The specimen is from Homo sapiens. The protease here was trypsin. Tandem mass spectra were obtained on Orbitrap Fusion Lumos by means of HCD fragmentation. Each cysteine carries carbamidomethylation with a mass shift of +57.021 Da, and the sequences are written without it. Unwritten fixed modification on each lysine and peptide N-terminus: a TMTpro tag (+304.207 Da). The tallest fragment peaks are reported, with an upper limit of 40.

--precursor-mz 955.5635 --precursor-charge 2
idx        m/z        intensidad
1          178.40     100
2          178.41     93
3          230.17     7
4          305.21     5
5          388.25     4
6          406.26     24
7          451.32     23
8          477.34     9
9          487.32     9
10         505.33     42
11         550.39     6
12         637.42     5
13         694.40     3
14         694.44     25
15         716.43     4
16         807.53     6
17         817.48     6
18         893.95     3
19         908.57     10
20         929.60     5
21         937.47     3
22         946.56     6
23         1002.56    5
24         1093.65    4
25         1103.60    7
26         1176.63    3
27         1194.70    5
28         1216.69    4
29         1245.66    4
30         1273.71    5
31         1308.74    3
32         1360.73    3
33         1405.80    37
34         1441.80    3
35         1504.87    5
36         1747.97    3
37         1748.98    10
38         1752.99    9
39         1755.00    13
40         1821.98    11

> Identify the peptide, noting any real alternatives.
TVPNTGQTIGSVK (99%)

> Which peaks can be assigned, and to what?
305.21 whole tag; 406.26 b1; 451.32 y1; 477.34 a2; 487.32 b2-H2O; 505.33 b2; 550.39 y2; 637.42 y3; 694.40 y11-H2O 2+; 694.44 y4; 716.43 b4; 807.53 y5; 817.48 b5; 908.57 y6; 946.56 precursor-H2O 2+; 1002.56 b7; 1093.65 y8; 1103.60 b8; 1194.70 y9; 1216.69 b9; 1273.71 b10; 1308.74 y10; 1360.73 b11; 1405.80 y11; 1441.80 b12-H2O; 1504.87 y12